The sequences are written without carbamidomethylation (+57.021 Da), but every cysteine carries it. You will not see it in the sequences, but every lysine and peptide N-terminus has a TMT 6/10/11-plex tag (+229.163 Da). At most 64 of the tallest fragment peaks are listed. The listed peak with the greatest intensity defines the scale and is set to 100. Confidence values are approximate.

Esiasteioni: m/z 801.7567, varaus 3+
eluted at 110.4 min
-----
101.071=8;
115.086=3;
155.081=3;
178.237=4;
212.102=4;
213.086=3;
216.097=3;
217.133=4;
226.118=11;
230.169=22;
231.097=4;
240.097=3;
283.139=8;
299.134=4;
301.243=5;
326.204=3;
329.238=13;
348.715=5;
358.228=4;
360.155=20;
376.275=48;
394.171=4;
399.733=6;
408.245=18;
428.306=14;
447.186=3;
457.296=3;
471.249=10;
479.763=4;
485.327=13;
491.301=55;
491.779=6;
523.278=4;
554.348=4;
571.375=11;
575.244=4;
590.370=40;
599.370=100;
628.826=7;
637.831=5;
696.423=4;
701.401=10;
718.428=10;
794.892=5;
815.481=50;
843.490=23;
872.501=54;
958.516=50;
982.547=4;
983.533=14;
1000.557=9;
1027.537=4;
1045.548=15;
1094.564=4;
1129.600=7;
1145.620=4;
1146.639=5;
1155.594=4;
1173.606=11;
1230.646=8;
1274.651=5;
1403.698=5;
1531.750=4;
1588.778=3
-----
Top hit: VVGNPFDSQTEQGPQVDK
Posterior probability: 99%
Runners-up: n/a
Elemental formula: C99[13C]8H169N25[15N]2O35
Calculated mass: 2402.2483 Da
Mass error: -0.0 ppm
Intensity explained: 89%
Cleavages seen: 17 of 17
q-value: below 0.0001
Source protein: Aldehyde dehydrogenase domain-containing protein (ALDH2, A0ABI8ADG5)
Neutral mass: 2402.248 Da
Order not fixed by the main ion series: none
Peak annotations: 376.275 -> y1+; 491.301 -> y2+; 590.370 -> y3+; 718.428 -> y4+; 815.481 -> y5+; 408.245 -> y5++; 872.501 -> y6+; 1000.557 -> y7+; 1129.600 -> y8+; 1230.646 -> y9+; 329.238 -> b1+; 428.306 -> b2+; 485.327 -> b3+; 599.370 -> b4+; 696.423 -> b5+; 843.490 -> b6+; 958.516 -> b7+; 1045.548 -> b8+; 1173.606 -> b9+; 1274.651 -> b10+; 1403.698 -> b11+; 1531.750 -> b12+; 1588.778 -> b13+; 701.401 -> y4-NH3+; 399.733 -> y5-NH3++; 982.547 -> y7-H2O+; 983.533 -> y7-NH3+; 491.779 -> y7-H2O++; 1027.537 -> b8-H2O+; 1155.594 -> b9-H2O+; 301.243 -> a1+; 571.375 -> a4+; 155.081 -> int(GP); 212.102 -> int(NP); 213.086 -> int(TE-H2O); 216.097 -> int(SQ); 226.118 -> int(PQ); 231.097 -> int(TE); 283.139 -> int(QGP); 360.155 -> int(PFD); 447.186 -> int(PFDS); 575.244 -> int(PFDSQ); 101.071 -> imm(Q); 230.169 -> cleaved tag

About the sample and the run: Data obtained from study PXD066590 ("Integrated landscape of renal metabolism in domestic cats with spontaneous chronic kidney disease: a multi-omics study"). The sample analysed here came from Felis catus. Experimental condition: material: kidney cortex. Protease used: trypsin. Recorded on Orbitrap Fusion Lumos.